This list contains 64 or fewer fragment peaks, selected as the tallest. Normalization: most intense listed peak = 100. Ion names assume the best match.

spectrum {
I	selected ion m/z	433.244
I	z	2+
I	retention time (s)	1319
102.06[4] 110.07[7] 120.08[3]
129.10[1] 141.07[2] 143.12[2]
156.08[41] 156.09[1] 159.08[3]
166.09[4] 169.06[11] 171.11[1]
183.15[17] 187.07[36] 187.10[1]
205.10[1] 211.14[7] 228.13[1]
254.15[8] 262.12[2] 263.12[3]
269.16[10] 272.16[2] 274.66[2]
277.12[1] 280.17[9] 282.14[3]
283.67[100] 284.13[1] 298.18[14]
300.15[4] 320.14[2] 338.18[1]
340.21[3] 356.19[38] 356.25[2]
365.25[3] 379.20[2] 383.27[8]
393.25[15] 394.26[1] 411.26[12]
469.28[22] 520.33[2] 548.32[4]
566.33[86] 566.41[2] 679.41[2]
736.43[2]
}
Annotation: 102.06 is a1 | 110.07 is Imm-H | 143.12 is internal GL-CO | 156.08 is y1 | 159.08 is a2 | 169.06 is b2-H2O | 171.11 is internal GL | 183.15 is internal LP-CO | 187.07 is b2 | 211.14 is internal LP | 269.16 is y2 | 272.16 is a3 | 274.66 is y5-H2O 2+ | 280.17 is internal PIS-H2O | 282.14 is b3-H2O | 283.67 is y5 2+ | 298.18 is internal PIS | 300.15 is b3 | 338.18 is y3-H2O | 340.21 is y6 2+ | 356.19 is y3 | 379.20 is b4-H2O | 411.26 is internal LPIS | 469.28 is y4 | 548.32 is y5-H2O | 566.33 is y5 | 679.41 is y6 | 736.43 is y7
Best candidate: EGLPISIH, probability 0.99
Elemental formula: C39H64N10O12 | Theoretical neutral mass: 864.4705 Da | Matched intensity: 88% | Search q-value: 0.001 | Precursor neutral mass: 864.473 Da | Specificity: one end was not made by the enzyme | Residues the ladder does not order: none

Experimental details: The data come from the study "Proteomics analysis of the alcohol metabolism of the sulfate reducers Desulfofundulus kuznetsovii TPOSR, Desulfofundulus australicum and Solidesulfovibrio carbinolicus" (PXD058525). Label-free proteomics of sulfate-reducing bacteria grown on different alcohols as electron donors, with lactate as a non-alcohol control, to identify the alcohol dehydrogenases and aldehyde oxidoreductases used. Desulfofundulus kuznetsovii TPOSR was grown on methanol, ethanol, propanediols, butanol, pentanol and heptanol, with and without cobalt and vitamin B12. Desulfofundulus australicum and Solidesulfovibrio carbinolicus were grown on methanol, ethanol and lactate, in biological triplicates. Sample conditions: organism: Desulfofundulus kuznetsovii; strain: TPOSR; material: cells; genotype: wild type; treatment: electron donor: lactate (control); dose: 20 mM; time: mid-exponential phase; setting: 55 °C. The digest was prepared with trypsin. Mass spectrometer: Orbitrap Exploris 480. Fragmentation method: HCD.